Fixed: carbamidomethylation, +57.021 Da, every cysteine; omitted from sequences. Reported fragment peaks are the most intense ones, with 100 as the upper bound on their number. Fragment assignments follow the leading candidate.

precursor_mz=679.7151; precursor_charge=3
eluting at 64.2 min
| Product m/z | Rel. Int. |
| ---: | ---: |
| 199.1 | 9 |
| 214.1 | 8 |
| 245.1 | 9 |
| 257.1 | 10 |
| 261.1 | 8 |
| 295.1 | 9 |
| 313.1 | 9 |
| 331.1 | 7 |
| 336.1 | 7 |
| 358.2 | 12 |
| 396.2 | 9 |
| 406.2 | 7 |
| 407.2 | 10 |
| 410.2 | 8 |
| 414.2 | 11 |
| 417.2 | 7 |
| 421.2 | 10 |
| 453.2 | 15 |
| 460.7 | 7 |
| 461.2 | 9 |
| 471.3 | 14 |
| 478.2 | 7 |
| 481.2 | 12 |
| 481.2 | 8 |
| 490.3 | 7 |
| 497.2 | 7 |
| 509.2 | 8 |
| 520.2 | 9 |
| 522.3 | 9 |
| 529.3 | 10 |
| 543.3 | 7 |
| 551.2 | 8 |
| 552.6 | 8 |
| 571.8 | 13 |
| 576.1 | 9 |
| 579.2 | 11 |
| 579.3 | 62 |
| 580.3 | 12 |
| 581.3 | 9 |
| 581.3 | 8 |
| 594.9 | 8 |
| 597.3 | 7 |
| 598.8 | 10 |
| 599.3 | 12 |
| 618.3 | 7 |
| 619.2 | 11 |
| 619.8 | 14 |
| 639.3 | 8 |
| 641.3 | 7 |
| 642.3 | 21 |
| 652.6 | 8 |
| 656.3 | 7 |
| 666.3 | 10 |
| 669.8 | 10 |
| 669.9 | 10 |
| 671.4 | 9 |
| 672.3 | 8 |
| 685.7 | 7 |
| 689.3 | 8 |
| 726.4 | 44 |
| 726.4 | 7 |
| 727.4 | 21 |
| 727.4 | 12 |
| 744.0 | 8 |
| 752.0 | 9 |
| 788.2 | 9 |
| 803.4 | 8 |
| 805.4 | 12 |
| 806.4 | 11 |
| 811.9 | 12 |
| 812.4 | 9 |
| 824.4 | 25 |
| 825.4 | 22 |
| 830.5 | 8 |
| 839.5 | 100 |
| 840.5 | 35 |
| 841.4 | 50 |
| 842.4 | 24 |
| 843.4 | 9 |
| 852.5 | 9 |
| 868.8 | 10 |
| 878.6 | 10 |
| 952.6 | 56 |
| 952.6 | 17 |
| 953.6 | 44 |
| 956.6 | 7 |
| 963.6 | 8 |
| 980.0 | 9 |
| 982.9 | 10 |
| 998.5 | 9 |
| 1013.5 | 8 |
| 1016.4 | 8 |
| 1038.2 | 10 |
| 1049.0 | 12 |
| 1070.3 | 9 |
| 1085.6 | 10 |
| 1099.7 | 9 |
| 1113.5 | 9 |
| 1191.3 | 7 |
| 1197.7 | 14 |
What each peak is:
522.3 → y4
579.3 → y5 +G
726.4 → y6 +F
839.5 → y7 +I
952.6 → y8 +I
1099.7 → y9 +F
598.8 → y10++ +P
811.9 → y14++
868.8 → y15++ +N
841.4 → b8
1085.6 → b10 +PF
543.3 → b10++
597.3 → b6-NH3
824.4 → b8-NH3
460.7 → b9-H2O++
580.3 → y5 M+1
840.5 → y7 M+1
842.4 → b8 M+1
Best candidate: SITNPTLNPFIIFGYLVK, 0.99
Modifications: none
Theoretical neutral mass: 2036.1346 Da
Explained intensity: 37%
Bond coverage: 9 of 17

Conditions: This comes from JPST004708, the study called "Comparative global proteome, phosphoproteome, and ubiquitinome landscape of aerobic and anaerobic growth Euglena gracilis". Organism of origin: Euglena gracilis. Sample conditions: strain: NIES-48; material: cells; treatment: anaerobic (sealed, dark, no shaking, 2 days); medium: nitrogen-free modified Cramer-Myers medium pH 3.5; extract: K-epsilon-GG ubiquitin remnant peptide enrichment; method: timsTOF HT, 60 min gradient, DDA. Proteins were subjected to digestion with trypsin. Fragments were measured at unit resolution, so match them within 0.5 m/z.